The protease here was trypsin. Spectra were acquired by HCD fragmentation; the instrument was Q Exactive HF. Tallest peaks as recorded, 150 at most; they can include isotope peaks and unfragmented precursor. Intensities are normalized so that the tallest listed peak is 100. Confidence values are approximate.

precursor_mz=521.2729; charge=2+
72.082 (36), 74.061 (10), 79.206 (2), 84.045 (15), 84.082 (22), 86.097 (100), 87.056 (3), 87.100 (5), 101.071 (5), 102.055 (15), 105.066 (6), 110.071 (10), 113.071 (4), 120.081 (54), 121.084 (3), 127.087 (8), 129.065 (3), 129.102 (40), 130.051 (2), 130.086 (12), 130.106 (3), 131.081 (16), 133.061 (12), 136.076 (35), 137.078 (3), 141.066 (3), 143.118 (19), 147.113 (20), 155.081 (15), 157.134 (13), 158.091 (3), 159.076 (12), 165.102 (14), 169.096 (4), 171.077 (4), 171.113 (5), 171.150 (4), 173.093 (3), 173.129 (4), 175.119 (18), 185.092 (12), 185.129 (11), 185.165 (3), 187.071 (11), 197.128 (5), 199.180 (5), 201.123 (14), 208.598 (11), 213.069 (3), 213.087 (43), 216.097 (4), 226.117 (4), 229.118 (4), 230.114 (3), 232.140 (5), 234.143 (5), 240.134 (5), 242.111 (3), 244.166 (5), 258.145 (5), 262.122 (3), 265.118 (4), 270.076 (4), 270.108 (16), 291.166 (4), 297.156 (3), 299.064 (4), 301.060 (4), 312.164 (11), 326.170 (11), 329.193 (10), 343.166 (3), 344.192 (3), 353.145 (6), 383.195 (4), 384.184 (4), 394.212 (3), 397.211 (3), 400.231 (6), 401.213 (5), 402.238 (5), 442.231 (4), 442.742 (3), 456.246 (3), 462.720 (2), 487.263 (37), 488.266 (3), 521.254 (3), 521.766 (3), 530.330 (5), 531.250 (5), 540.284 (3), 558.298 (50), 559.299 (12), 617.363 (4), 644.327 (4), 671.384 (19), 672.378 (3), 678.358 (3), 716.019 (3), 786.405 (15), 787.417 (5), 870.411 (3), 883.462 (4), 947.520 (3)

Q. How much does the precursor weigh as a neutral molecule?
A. 1040.531 Da [(m/z − 1.00728) × 2].

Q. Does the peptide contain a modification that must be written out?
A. No modifications to list.

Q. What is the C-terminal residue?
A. Arginine (R).

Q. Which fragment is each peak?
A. 86.097 [Imm-L/I] | 558.298 [y(6)] | 487.263 [y(5)] | 671.384 [y(7)] | 175.119 [y(1)] | 131.081 [a(2)] | 270.108 [GPD internal] | 786.405 [y(8)] | 159.076 [b(2)] | 559.299 [y(6) iso1] | 312.164 [y(3)-NH3] | 326.170 [PDL internal] | 74.061 [a(1)] | 329.193 [y(3)] | 353.145 [b(4)-H2O] | 400.231 [y(4)] | 232.140 [y(2)] | 87.100 [Imm-L/I iso1] | 383.195 [GPDL internal] | 883.462 [y(9)] | 226.117 [APG internal] | 442.231 [y(9)²⁺] | 230.114 [ASA internal] | 158.091 [y(1)-NH3] | 488.266 [y(5) iso1] | 141.066 [b(2)-H2O] | 540.284 [y(6)-H2O]

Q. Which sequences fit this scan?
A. TGPDLASAPGR
Match probability: 0.99